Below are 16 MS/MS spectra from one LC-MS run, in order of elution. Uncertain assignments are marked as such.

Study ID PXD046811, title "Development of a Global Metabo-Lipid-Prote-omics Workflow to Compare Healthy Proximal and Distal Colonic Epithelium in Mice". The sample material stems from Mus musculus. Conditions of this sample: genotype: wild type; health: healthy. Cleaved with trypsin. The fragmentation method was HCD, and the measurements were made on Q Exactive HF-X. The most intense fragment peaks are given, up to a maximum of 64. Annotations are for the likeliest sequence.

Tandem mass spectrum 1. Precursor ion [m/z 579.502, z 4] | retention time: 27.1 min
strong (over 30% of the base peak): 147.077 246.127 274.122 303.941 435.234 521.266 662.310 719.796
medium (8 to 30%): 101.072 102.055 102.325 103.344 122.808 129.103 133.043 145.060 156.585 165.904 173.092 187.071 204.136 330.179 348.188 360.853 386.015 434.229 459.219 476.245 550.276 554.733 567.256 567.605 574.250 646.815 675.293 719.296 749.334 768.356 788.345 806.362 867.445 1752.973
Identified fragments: y2 204.136; y4 348.188; y5 476.245; y7 662.310; y8 749.334; y9 806.362; b2 274.122; b13 2+ 719.796; y1-H2O 129.103; y4-H2O 330.179; y5-NH3 459.219; y9-H2O 788.345; a1 133.043; a2 246.127; int. GS 145.060; int. GE 187.071; imm. Q 101.072; imm. E 102.055
Top candidate: C[Carbamidomethyl]LPGHKEEEDGEGAGSGEQGSGK
Posterior probability: 0.90
Close rivals: n/a
Modified residues: carbamidomethylation on C1 | Theoretical neutral mass: 2313.9768 Da | Backbone bonds with an ion: 8 of 22 | Measured neutral mass: 2313.979 Da | Residues the ladder does not order: C1-L2, P3-G13, G17-E18, G20-S21, G22-K23

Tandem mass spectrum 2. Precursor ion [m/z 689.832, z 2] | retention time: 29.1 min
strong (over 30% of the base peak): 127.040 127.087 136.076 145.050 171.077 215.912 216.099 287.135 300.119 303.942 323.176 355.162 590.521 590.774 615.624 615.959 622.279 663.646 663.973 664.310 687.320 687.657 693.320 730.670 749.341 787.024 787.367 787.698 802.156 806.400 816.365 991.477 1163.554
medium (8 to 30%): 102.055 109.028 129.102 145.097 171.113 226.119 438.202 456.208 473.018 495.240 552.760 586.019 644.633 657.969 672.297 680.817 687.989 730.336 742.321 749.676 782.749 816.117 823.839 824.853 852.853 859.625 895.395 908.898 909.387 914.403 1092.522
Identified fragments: y6 622.279; y7 693.320; y8 806.400; y10 991.477; y11 1092.522; y12 1163.554; b2 216.099; b3 287.135; prec-H2O 2+ 680.817; imm. E 102.055
Top candidate: SQATGQLASGSESR
Posterior probability: 0.90
Close rivals: n/a
Modified residues: none | Theoretical neutral mass: 1377.6484 Da | Backbone bonds with an ion: 6 of 13 | Measured neutral mass: 1377.649 Da | Residues the ladder does not order: S1-Q2, G5-Q6, S9-R14

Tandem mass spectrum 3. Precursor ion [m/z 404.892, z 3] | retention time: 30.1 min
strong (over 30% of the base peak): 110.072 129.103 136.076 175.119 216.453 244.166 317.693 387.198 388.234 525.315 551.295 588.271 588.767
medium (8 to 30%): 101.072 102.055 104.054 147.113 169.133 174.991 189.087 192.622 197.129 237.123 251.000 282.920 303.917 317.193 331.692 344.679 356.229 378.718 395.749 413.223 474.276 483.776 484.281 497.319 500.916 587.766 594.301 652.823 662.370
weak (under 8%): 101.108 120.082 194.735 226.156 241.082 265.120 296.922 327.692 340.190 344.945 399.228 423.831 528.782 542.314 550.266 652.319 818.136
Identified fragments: y1 175.119; y3 317.193; y4 388.234; y5 551.295; y6 2+ 344.679; b5 525.315; b6 662.370; b6 2+ 331.692; b7 2+ 413.223; a5 497.319; imm. H 110.072; imm. Y 136.076
Top candidate: GRTPLHYAAAR
Posterior probability: 0.99
Close rivals: n/a
Modified residues: none | Theoretical neutral mass: 1211.6523 Da | Backbone bonds with an ion: 5 of 10 | Measured neutral mass: 1211.654 Da | Residues the ladder does not order: G1-L5

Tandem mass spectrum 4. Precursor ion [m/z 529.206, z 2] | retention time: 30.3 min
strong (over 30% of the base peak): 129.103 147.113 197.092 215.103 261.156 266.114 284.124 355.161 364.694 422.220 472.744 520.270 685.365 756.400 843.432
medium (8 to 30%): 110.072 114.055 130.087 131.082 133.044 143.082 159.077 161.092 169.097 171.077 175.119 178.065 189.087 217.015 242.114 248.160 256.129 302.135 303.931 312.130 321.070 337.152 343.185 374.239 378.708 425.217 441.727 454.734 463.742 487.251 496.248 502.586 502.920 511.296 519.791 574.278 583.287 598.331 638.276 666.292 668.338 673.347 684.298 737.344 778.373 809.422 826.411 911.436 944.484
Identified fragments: y1 175.119; y5 638.276; y6 737.344; b2 321.070; y5-CH4SO 574.278; y6-CH4SO 673.347; a1 133.044
Top candidate: C[Carbamidomethyl]C[Carbamidomethyl]VM[Oxidation]MQGR
Posterior probability: 0.45
Close rivals: C[Carbamidomethyl]C[Carbamidomethyl]VMM[Oxidation]QGR 0.45
Measured neutral mass: 1056.397 Da

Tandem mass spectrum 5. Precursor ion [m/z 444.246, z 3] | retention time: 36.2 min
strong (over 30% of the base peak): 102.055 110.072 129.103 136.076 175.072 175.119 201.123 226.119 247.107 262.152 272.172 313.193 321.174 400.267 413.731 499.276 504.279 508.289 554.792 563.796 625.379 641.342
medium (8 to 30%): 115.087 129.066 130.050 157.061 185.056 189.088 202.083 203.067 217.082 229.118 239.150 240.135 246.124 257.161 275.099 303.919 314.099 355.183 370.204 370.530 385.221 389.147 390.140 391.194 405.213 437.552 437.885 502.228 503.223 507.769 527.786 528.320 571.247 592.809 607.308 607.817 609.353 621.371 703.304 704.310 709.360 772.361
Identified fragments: y1 175.119; y2 272.172; y5 609.353; b2 175.072; b2-H2O 157.061; imm. H 110.072
Top candidate: SSTPLHVHTVPR
Posterior probability: 0.65
Close rivals: KQVSEHIAVYR selected as M+1 0.05
Measured neutral mass: 1329.716 Da

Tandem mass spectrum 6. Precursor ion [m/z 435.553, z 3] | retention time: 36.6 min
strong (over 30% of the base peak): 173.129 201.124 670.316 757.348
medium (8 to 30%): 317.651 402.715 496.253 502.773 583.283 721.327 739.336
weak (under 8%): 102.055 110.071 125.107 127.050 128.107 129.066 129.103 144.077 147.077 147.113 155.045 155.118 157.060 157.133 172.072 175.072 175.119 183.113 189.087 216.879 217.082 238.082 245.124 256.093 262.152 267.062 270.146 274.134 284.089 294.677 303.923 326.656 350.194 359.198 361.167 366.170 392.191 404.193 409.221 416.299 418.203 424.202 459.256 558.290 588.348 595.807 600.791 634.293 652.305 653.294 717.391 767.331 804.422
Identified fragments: y1 147.113; y3 416.299; y5 588.348; y5 2+ 294.677; y6 717.391; y6 2+ 359.198; y7 804.422; y7 2+ 402.715; y8 2+ 459.256; y9 2+ 502.773; y11 2+ 595.807; b2 172.072; y1-H2O 129.103; y6-H2O 2+ 350.194; y10-H2O 2+ 558.290; b2-NH3 155.045; b3-NH3 284.089; a2 144.077; imm. E 102.055
Top candidate: NGESLSEGDRLK
Posterior probability: 0.90
Close rivals: n/a
Modified residues: none | Theoretical neutral mass: 1303.6368 Da | Backbone bonds with an ion: 9 of 11 | Measured neutral mass: 1303.637 Da | Residues the ladder does not order: G8-D9, R10-L11

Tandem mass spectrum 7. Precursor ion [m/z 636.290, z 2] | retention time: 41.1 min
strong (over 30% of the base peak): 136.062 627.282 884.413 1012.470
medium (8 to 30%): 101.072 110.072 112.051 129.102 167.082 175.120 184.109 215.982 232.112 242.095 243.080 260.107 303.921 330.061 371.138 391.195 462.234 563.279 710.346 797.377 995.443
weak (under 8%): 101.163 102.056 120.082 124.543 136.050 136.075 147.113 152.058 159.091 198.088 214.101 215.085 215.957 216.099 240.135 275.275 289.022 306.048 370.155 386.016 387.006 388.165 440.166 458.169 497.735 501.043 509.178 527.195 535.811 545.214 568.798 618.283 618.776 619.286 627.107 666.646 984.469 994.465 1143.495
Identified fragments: y1 175.120; y3 391.195; y4 462.234; y5 563.279; y6 710.346; y7 797.377; y8 884.413; y9 1012.470; y10 1143.495; b2 260.107; b3 388.165; y9-H2O 994.465; y9-NH3 995.443; y9-H2O 2+ 497.735; b2-H2O 242.095; b2-NH3 243.080; b3-H2O 370.155; b3-NH3 371.138; b4-NH3 458.169; a1 101.072; a2 232.112; prec-H2O 2+ 627.282; int. QS-H2O 198.088; int. QS 216.099; imm. E 102.056; imm. F 120.082
Top candidate: QMQSSFTASER
Posterior probability: 0.99
Close rivals: n/a
Modified residues: none | Theoretical neutral mass: 1270.5612 Da | Backbone bonds with an ion: 9 of 10 | Measured neutral mass: 1270.565 Da | Residues the ladder does not order: S9-E10

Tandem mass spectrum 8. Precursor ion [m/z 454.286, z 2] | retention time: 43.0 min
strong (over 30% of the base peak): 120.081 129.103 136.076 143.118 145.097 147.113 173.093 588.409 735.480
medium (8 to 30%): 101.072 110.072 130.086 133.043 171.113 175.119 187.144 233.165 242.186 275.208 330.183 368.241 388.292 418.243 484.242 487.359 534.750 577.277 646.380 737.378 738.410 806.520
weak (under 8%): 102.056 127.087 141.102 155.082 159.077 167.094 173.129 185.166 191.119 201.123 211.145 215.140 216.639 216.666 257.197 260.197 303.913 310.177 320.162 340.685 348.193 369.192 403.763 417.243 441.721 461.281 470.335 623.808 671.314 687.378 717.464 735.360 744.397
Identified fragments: y1 147.113; y2 275.208; y3 388.292; y4 487.359; y5 588.409; y6 735.480; y6 2+ 368.241; y7 806.520; y7 2+ 403.763; b2 173.093; b3 320.162; y1-H2O 129.103; y1-NH3 130.086; y2-H2O 257.197; y4-NH3 470.335; y6-H2O 717.464; b2-H2O 155.082; a2 145.097; int. TV-CO 173.129; int. TV 201.123; int. IK 242.186; int. FTV-H2O 330.183; int. FTV 348.193; imm. F 120.081
Top candidate: TAFTVIKK
Posterior probability: 0.99
Close rivals: n/a
Modified residues: none | Theoretical neutral mass: 906.5539 Da | Backbone bonds with an ion: 7 of 7 | Measured neutral mass: 906.557 Da | Residues the ladder does not order: none

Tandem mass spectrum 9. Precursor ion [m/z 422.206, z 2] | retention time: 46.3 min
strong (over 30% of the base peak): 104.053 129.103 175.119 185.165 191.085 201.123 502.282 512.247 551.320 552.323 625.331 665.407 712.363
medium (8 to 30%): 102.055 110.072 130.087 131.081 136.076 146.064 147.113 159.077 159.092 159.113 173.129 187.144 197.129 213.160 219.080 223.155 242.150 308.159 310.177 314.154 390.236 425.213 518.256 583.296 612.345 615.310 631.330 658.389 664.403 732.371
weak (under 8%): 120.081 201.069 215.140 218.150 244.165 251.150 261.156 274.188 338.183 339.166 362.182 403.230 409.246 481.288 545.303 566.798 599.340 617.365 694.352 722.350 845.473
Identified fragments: y1 175.119; y2 338.183; y3 425.213; y4 512.247; y5 625.331; y6 712.363; b2 219.080; y6-H2O 694.352; b2-H2O 201.069; b3-H2O 314.154; a2 191.085; imm. M 104.053; imm. Y 136.076
Top candidate: MSISSYR
Posterior probability: 0.99
Close rivals: n/a
Modified residues: none | Theoretical neutral mass: 842.3956 Da | Backbone bonds with an ion: 6 of 6 | Measured neutral mass: 842.397 Da | Residues the ladder does not order: none

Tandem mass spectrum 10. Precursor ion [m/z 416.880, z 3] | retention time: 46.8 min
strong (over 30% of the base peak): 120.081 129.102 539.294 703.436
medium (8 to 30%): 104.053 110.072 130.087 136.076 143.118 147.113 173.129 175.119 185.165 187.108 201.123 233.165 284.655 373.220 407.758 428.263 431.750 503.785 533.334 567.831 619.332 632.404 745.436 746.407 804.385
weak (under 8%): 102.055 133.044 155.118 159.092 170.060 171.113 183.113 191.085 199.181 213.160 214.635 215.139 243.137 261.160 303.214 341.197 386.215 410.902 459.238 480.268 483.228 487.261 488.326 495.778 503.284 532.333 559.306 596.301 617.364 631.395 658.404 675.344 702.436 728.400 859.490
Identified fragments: y1 175.119; y2 303.214; y6 675.344; y7 804.385; y8 2+ 459.238; a2 191.085; imm. E 102.055; imm. M 104.053
Top candidate: MSLIEEEGGKR
Posterior probability: 0.90
Close rivals: n/a
Modified residues: none | Theoretical neutral mass: 1247.6180 Da | Backbone bonds with an ion: 5 of 10 | Measured neutral mass: 1247.618 Da | Residues the ladder does not order: M1-L3, E6-G9

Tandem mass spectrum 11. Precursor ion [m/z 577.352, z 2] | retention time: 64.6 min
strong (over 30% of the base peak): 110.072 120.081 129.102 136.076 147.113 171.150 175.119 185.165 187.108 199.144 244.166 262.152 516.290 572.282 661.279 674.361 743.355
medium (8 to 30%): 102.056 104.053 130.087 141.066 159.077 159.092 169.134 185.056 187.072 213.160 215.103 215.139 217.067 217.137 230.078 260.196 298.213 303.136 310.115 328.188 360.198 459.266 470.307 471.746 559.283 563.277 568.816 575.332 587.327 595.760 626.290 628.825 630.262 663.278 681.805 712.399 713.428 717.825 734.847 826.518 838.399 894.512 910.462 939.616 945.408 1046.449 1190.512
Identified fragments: y1 147.113; y2 260.196; y6 713.428; y7 826.518; y8 939.616; y8 2+ 470.307; b2 215.103; b3 328.188; b8 894.512; y1-H2O 129.102; y1-NH3 130.087; a2 187.108; imm. E 102.056
Top candidate: DVLLARPELK
Posterior probability: 0.99
Close rivals: n/a
Modified residues: none | Theoretical neutral mass: 1152.6867 Da | Backbone bonds with an ion: 5 of 9 | Measured neutral mass: 1152.689 Da | Residues the ladder does not order: D1-V2, A5-E8
Further peaks fit a co-eluting peptide: RLTGFHETSNINDFSAGVANR/4 at m/z 577.29, with y1 175.119; y3 360.198; y4 459.266; y5 516.290; b5 575.332; y6 587.327; y7 674.361

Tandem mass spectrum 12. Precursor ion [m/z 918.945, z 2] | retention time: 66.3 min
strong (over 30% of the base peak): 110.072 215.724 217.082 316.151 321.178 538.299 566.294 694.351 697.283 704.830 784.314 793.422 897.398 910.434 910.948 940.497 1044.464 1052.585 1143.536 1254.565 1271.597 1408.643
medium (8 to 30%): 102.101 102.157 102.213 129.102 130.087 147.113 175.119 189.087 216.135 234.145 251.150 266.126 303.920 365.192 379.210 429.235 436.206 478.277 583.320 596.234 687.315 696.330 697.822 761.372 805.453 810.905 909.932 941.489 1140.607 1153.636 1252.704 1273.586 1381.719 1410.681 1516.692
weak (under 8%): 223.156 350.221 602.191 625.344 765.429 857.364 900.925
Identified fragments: y1 147.113; y2 234.145; y3 321.178; y4 436.206; y5 596.234; y6 697.283; y7 784.314; y8 897.398; y9 1044.464; y10 1143.536; y11 1271.597; y12 1408.643; y12 2+ 704.830; y13 2+ 761.372; y14 2+ 810.905; b2 217.082; b3 316.151; b4 429.235; b5 566.294; b6 694.351; b7 793.422; b8 940.497; b10 1140.607; y1-H2O 129.102; y1-NH3 130.087; y2-H2O 216.135; y11-NH3 1254.565; a2 189.087; a5 538.299; a7 765.429; prec-H2O 2+ 909.932; prec-NH3 2+ 910.434; int. LH-CO 223.156; int. LH 251.150; int. HQ 266.126; int. VLH 350.221; int. HQV 365.192; int. LHQ 379.210; int. VLHQ 478.277; imm. H 110.072
Top candidate: SEVLHQVFISTC[Carbamidomethyl]DSSK
Posterior probability: 0.99
Close rivals: n/a
Modified residues: carbamidomethylation on C12 | Theoretical neutral mass: 1835.8724 Da | Backbone bonds with an ion: 14 of 15 | Measured neutral mass: 1835.875 Da | Residues the ladder does not order: S1-E2

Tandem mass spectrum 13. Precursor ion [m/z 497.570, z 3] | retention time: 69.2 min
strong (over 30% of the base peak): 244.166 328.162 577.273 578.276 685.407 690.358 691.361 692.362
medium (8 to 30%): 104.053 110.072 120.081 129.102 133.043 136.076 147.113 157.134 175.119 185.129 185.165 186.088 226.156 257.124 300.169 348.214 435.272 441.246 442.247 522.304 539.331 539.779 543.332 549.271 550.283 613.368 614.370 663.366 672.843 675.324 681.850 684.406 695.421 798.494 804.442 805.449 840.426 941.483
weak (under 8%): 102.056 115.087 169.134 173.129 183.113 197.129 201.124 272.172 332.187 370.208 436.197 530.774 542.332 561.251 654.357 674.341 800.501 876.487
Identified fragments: y1 175.119; y3 436.197; b4 435.272; imm. M 104.053; imm. H 110.072; imm. C(cam) 133.043
Top candidate: HLALLC[Carbamidomethyl]DTMTC[Carbamidomethyl]R
Posterior probability: 0.90
Close rivals: n/a
Modified residues: carbamidomethylation on C6 and carbamidomethylation on C11 | Theoretical neutral mass: 1489.6840 Da | Backbone bonds with an ion: 3 of 11 | Measured neutral mass: 1489.688 Da | Residues the ladder does not order: H1-L4, L5-M9, T10-C11

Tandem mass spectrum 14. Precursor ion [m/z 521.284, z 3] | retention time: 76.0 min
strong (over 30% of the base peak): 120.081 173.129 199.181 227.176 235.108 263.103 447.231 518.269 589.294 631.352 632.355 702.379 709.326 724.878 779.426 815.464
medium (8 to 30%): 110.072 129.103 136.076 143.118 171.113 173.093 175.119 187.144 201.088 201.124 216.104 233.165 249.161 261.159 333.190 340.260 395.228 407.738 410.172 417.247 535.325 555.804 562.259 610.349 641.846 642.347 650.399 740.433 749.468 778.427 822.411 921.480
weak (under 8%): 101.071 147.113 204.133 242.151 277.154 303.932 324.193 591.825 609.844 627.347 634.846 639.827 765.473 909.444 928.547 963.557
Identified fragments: y1 175.119; y3 333.190; y4 447.231; y5 562.259; y6 709.326; y7 822.411; y8 921.480; y11 2+ 639.827; y13 2+ 724.878; b2 171.113; b7 740.433; a2 143.118; imm. F 120.081
Top candidate: LGLNDKVLFDNTGR
Posterior probability: 0.99
Close rivals: n/a
Modified residues: none | Theoretical neutral mass: 1560.8260 Da | Backbone bonds with an ion: 10 of 13 | Measured neutral mass: 1560.830 Da | Residues the ladder does not order: N4-K6, T12-G13

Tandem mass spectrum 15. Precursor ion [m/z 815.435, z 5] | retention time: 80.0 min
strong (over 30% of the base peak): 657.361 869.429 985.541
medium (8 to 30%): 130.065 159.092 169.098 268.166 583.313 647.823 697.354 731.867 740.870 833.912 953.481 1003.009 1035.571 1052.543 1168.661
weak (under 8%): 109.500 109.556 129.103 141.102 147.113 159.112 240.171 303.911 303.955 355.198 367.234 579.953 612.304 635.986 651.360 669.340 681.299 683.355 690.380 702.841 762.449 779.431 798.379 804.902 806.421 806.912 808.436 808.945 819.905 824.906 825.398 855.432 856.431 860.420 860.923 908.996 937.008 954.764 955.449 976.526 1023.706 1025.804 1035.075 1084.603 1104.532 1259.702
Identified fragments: y1 147.113; y6 762.449; y11 1259.702; y14 2+ 808.436; y17 2+ 937.008; y18 2+ 985.541; y18 3+ 657.361; y19 2+ 1035.075; y19 3+ 690.380; y20 2+ 1084.603; y22 2+ 1168.661; b7 779.431; b11 2+ 612.304; b12 2+ 647.823; b13 2+ 697.354; b14 2+ 740.870; b15 2+ 833.912; b16 2+ 869.429; b16 3+ 579.953; b18 2+ 953.481; b18 3+ 635.986; b19 2+ 1003.009; b20 2+ 1052.543; y1-H2O 129.103; y18-H2O 2+ 976.526; b14-H2O 2+ 731.867; b15-H2O 2+ 824.906; b15-NH3 2+ 825.398; b16-H2O 2+ 860.420; b16-NH3 2+ 860.923; int. AP-CO 141.102; int. AP 169.098; int. PAV 268.166; int. PGSL 355.198; int. PAVV 367.234; int. PGSLID 583.313; imm. W 159.092; y14 2+ isotope 808.945; y19 2+ isotope 1035.571
Top candidate: KINNAHTIGC[Carbamidomethyl]NAVSWAPAVVPGSLIDQPSGQKPNYIKK
Posterior probability: 0.90
Close rivals: n/a
Modified residues: carbamidomethylation on C10 | Theoretical neutral mass: 4072.1317 Da | Backbone bonds with an ion: 15 of 37 | Measured neutral mass: 4072.139 Da | Residues the ladder does not order: K1-T7, I8-N11, P17-A18, G22-L24, I25-Q27, P28-K32, P33-K37

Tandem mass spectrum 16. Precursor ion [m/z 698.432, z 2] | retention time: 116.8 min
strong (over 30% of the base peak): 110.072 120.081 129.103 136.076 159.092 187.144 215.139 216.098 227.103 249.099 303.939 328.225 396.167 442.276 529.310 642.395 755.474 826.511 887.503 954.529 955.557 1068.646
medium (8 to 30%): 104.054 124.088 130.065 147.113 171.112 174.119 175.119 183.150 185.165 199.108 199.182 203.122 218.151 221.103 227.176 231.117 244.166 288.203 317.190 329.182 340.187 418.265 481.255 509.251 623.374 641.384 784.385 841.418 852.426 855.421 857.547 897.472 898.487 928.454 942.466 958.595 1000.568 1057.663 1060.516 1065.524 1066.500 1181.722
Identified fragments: y1 175.119; y2 288.203; y4 442.276; y5 529.310; y6 642.395; y7 755.474; y8 826.511; y9 955.557; y10 1068.646; y11 1181.722; b2 215.139; b3 328.225; b6 641.384; b6-H2O 623.374; a2 187.144
Top candidate: TLLLEALISPGLR
Posterior probability: 0.99
Close rivals: n/a
Modified residues: none | Theoretical neutral mass: 1394.8497 Da | Backbone bonds with an ion: 10 of 12 | Measured neutral mass: 1394.849 Da | Residues the ladder does not order: T1-L2, P10-G11